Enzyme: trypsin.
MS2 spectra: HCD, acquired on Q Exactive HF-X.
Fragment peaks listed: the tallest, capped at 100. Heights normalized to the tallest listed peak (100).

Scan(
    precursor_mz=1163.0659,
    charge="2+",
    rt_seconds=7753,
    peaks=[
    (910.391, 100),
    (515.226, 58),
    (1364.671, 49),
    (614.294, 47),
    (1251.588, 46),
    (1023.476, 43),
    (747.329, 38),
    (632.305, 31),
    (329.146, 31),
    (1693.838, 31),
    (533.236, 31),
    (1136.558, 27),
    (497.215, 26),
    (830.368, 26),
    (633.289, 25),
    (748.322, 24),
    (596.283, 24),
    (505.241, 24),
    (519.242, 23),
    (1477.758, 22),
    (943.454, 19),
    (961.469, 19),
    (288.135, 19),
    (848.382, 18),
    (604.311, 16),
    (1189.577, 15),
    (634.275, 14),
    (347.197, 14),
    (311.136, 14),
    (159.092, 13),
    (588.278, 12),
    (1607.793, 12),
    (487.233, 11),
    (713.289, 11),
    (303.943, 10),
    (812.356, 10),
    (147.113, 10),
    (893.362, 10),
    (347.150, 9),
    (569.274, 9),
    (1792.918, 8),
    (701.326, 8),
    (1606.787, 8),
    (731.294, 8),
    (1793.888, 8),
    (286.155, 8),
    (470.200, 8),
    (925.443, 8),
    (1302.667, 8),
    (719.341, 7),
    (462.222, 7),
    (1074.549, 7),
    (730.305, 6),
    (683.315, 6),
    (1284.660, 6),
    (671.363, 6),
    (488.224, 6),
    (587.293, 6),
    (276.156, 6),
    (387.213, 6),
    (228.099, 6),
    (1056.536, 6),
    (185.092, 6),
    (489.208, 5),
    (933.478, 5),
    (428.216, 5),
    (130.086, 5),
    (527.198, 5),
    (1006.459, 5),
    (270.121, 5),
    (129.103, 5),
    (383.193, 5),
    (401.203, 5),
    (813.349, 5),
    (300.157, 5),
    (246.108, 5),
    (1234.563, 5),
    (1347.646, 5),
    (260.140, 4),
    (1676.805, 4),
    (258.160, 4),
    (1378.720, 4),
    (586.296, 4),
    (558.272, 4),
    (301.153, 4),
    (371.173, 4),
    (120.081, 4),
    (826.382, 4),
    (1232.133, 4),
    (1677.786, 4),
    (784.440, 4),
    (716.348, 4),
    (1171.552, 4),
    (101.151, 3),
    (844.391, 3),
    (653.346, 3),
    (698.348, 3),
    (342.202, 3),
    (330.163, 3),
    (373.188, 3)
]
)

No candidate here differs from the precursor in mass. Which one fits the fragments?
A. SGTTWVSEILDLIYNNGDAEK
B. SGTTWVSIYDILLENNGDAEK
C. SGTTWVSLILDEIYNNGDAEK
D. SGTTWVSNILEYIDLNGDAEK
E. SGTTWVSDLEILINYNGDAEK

A
Matched b and y ions per candidate: 25 for A, 15 for B, 19 for C, 15 for D and 19 for E.

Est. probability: 0.99
Ions assigned: [(129.103, "y1-H2O"), (130.086, "y1-NH3"), (147.113, "y1"), (159.092, "immonium W"), (228.099, "b3-H2O"), (246.108, "b3"), (258.160, "internal WV-CO"), (260.140, "internal TW-CO"), (276.156, "y2"), (286.155, "internal WV"), (288.135, "internal TW"), (329.146, "b4-H2O"), (330.163, "y3-NH3"), (342.202, "internal ILD"), (347.197, "y3"), (373.188, "internal WVS"), (462.222, "y4"), (505.241, "a5"), (515.226, "b5-H2O"), (519.242, "y5"), (533.236, "b5"), (604.311, "a6"), (614.294, "b6-H2O"), (632.305, "b6"), (633.289, "y6"), (701.326, "b7-H2O"), (719.341, "b7"), (730.305, "y7-NH3"), (747.329, "y7"), (830.368, "b8-H2O"), (848.382, "b8"), (893.362, "y8-NH3"), (910.391, "y8"), (943.454, "b9-H2O"), (961.469, "b9"), (1006.459, "y9-NH3"), (1023.476, "y9"), (1056.536, "b10-H2O"), (1074.549, "b10"), (1136.558, "y10"), (1189.577, "b11"), (1234.563, "y11-NH3"), (1251.588, "y11"), (1284.660, "b12-H2O"), (1302.667, "b12"), (1347.646, "y12-NH3"), (1364.671, "y12"), (1477.758, "y13"), (1606.787, "y14"), (1607.793, "y14 isotope"), (1676.805, "y15-NH3"), (1693.838, "y15"), (1792.918, "y16")]